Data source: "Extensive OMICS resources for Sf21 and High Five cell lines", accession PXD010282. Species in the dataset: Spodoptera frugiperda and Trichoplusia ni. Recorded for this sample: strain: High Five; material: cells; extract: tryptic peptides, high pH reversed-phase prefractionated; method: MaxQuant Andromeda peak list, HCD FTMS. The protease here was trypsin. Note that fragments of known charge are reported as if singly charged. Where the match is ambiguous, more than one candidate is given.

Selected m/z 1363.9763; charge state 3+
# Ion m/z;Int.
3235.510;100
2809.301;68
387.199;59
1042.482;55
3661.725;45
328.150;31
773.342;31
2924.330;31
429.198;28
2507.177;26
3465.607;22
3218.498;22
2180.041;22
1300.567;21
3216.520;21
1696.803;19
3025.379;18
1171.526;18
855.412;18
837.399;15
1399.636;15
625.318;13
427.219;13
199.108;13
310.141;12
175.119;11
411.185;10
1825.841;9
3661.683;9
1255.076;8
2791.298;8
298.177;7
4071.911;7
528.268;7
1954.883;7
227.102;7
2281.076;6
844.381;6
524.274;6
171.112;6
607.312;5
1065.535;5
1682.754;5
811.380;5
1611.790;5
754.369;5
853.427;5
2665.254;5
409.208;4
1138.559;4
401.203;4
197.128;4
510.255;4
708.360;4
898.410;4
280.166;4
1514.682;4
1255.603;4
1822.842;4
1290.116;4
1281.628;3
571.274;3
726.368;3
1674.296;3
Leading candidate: TPETPVTEPITN[+0.9840]GSSAPETPKEESPIVEEPTAPSSDPDR (98%)
Formula: C173H273N43O71
Error: -0.1 ppm
Bonds covered: 24 of 38
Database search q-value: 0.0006
Protein match: Uncharacterized protein LOC113497167 isoform X2 (LOC113497167, A0A7E5VVM4)
Taxon: Trichoplusia ni
Identified fragments:
175.12,y1
387.20,y3
773.34,y7
844.38,y8
1042.48,y10
1171.53,y11
1300.57,y12
1399.64,y13
1696.80,y16
1825.84,y17
1954.88,y18
2180.04,y20
2281.08,y21
2507.18,y23
2665.25,y25
2809.30,y27
2924.33,y28
3025.38,y29
3235.51,y31
3465.61,y33
3661.73,y35
199.11,b2
328.15,b3
429.20,b4
625.32,b6
726.37,b7
855.41,b8
1281.63,b12
2791.30,y27-H2O
3218.50,y31-NH3
1822.84,y35-NH3(2+)
310.14,b3-H2O
411.19,b4-H2O
607.31,b6-H2O
708.36,b7-H2O
837.40,b8-H2O
171.11,a2
401.20,a4
197.13,int. PV
227.10,int. PE
280.17,int. TPV-H2O
298.18,int. TPV
427.22,int. ETPV
524.27,int. PETPV
571.27,int. PKEES